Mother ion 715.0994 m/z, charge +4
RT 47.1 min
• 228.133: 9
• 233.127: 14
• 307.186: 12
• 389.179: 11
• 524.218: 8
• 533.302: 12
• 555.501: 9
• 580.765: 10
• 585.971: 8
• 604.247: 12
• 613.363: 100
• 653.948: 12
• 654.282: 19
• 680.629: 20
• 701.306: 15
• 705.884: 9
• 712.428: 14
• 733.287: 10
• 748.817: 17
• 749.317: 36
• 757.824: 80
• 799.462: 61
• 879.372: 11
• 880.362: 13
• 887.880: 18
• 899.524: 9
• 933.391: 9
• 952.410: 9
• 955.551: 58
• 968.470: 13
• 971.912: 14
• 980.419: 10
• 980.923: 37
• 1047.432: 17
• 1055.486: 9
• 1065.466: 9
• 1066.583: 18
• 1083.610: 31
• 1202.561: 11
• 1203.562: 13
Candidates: {"QQAHKEESSPDYNPYQGVSVPLQQK": "high"}
PTMs: none
Formula: C124H189N35O43
Calculated mass: 2856.3678 Da
Error: +0.2 ppm
Matched intensity: 66%
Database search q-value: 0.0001
Protein: Secretogranin-2 (SCG2, P13521)
Species: Homo sapiens
Precursor neutral mass: 2856.368 Da
Order not shown by the fragments: Q1-N13, P14-Y15, P21-K25
Labelled peaks: 307.186 y5^2, 389.179 internal PYQ, 533.302 y10-H2O^2, 613.363 y5, 653.948 b17^3, 654.282 b17^3+i, 712.428 y6, 748.817 b13-H2O^2, 749.317 b13-NH3^2, 757.824 b13^2, 799.462 y7, 879.372 b15-NH3^2, 887.880 b15^2, 955.551 y9, 971.912 b17-NH3^2, 980.419 b17^2, 1066.583 y10-NH3, 1083.610 y10

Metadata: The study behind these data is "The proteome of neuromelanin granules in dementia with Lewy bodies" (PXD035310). Sample origin: Homo sapiens. The proteins underwent trypsin digestion. Acquisition details: instrument Orbitrap Fusion Lumos, fragmentation HCD.